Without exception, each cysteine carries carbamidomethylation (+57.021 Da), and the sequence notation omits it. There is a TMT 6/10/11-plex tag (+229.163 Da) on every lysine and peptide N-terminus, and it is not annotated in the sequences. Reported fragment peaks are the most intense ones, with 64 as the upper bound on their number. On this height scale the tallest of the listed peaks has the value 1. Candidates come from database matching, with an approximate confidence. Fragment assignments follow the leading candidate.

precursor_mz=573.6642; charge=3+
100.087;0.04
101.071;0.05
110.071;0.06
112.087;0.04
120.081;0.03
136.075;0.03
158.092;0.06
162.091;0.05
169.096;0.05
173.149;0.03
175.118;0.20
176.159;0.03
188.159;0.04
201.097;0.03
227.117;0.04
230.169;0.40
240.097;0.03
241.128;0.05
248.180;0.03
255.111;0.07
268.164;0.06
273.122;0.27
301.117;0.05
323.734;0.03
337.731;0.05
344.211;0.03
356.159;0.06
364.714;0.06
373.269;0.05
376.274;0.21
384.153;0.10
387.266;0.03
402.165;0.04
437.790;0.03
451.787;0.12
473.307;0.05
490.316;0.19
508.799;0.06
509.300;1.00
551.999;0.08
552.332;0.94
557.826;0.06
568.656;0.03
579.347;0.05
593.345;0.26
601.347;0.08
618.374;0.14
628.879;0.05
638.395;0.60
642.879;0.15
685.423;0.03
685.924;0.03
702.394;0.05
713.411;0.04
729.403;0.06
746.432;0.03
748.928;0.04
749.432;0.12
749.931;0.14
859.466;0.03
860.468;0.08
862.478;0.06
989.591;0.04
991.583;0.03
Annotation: 509.300: b5^2, 552.332: p-CH4SO^3, 638.395: y6-CH4SO, 230.169: cleaved tag, 593.345: b7^2, 175.118: y1, 642.879: b8^2, 451.787: b4^2, 557.826: b6^2, 268.164: int(PAV), 158.092: y1-NH3, 337.731: b2^2, 702.394: y6, 112.087: imm R-NH3, 387.266: b3^2
Candidates:
* SKVEDPAVIM[Oxidation]R (high, 99%)
Modified residues: oxidation on M10; Backbone bonds with an ion: 8 of 10; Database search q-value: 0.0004; Protein match: Rho GTPase-activating protein 25 (Arhgap25, Q8BYW1); Location: 324-334; Measured neutral mass: 1717.971 Da

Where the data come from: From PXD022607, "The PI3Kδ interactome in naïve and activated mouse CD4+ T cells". Material from Mus musculus was analysed. Sample details: material: CD4+ T cell blasts; extract: streptavidin affinity purification; mixed: p110δ-AviTag vs control pull-down, unstimulated vs TCR-stimulated. Protein cleavage by trypsin. Spectra were recorded on Q Exactive Plus using HCD fragmentation.